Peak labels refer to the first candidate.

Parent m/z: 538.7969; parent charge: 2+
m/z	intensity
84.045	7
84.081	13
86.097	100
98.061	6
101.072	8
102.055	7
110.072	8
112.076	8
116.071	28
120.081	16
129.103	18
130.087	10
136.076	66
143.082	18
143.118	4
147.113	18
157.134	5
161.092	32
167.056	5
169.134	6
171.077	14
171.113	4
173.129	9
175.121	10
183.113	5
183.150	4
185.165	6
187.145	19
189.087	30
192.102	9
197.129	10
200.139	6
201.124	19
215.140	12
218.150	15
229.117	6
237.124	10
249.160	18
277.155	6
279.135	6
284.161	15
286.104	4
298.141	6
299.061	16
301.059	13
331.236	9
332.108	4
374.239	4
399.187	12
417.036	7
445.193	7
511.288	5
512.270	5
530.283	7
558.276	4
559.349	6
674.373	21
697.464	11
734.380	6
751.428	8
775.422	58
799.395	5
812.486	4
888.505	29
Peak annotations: 147.11 = y1, 218.15 = y2, 331.24 = y3, 559.35 = y5, 674.37 = y6, 775.42 = y7, 888.51 = y8, 189.09 = b2, 129.10 = y1-H2O, 130.09 = y1-NH3, 200.14 = y2-H2O, 201.12 = y2-NH3, 171.08 = b2-H2O, 284.16 = b3-H2O, 161.09 = a2, 530.28 = p-NH3(2+), 187.15 = TL-CO internal, 197.13 = TL-H2O internal, 215.14 = TL internal, 229.12 = S[Formyl]L internal, 332.11 = TDS[Formyl] internal, 445.19 = LTDS[Formyl] internal, 84.08 = imm(K-NH3), 86.10 = imm(L/I)
Candidate peptides:
1. STLTDS[Formyl]LLAK (confidence 85%)
Modified residues: formylation on S6; Elemental formula: C46H81N11O18; Theoretical neutral mass: 1075.5761 Da; Error: +2.9 ppm; Share of listed intensity explained: 55%; Cleavages seen: 7 of 9; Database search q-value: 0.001; Protein match: Elongation factor 2 (SMACR_00852, A0A8S9A7J5); Location: 33-42; Protein's organism: Sordaria macrospora

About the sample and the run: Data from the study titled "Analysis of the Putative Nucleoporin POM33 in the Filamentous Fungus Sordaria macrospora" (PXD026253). Sample source (organism): Sordaria macrospora. The peptides result from digestion with trypsin. Source instrument: Q Exactive HF. The software merged each recognised isotope cluster into one peak at charge 1.